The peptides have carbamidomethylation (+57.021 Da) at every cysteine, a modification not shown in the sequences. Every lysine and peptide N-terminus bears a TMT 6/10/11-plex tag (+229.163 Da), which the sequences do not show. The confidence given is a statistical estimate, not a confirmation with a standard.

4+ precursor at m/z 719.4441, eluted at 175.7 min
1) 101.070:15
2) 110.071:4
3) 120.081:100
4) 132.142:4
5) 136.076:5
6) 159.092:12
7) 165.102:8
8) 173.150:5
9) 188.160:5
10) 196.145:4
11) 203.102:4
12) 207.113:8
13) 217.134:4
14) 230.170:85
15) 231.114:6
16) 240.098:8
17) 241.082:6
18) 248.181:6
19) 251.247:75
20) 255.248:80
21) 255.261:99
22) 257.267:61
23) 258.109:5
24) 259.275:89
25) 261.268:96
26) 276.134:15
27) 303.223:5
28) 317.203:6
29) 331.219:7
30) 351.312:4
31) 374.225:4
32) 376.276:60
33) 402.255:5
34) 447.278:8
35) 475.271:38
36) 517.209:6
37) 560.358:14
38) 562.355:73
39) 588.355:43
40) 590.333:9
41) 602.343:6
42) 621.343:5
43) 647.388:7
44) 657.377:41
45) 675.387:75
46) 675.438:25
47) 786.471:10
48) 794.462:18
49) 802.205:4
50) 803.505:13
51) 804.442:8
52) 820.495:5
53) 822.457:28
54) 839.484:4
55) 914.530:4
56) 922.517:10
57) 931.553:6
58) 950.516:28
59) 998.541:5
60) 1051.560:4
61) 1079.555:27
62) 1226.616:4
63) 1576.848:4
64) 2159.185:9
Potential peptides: {"TATSPFFKVFKLLETTK": "highly likely"}
Calculated monoisotopic mass: 2873.7442 Da
Error: +1.1 ppm
Cleavages seen: 5 of 16
Measured neutral mass: 2873.747 Da
Residues whose order the peaks leave open: T3-S4, P5-L12, L13-T16
Annotated peaks: 120.08 [Imm-F], 230.17 [tag ion], 303.22 [a1+], 331.22 [b1+], 376.28 [y1+], 402.26 [b2+], 560.36 [y3-H2O+], 590.33 [b4+], 820.50 [y5+]
Probable second peptide in the scan: SGTISFQEFQQLWK (3+, m/z 719.73): 374.23 [b2+], 475.27 [b3+], 562.36 [y2+], 588.36 [b4+], 675.39 [b5+], 675.44 [y3+], 822.46 [b6+], 931.55 [y5+], 950.52 [b7+], 1079.56 [b8+]

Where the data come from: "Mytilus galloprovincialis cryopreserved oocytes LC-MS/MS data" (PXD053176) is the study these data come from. The sample derives from Mytilus galloprovincialis. The sample: material: oocytes; multiplexed conditions: seawater control, DMSO 1.5 M, ethylene glycol 1.5 M, each cryoprotectant with flash freezing or monitored slow freezing; fraction: 8. The peptides come from proteins digested with trypsin. Spectra from LTQ Orbitrap Elite.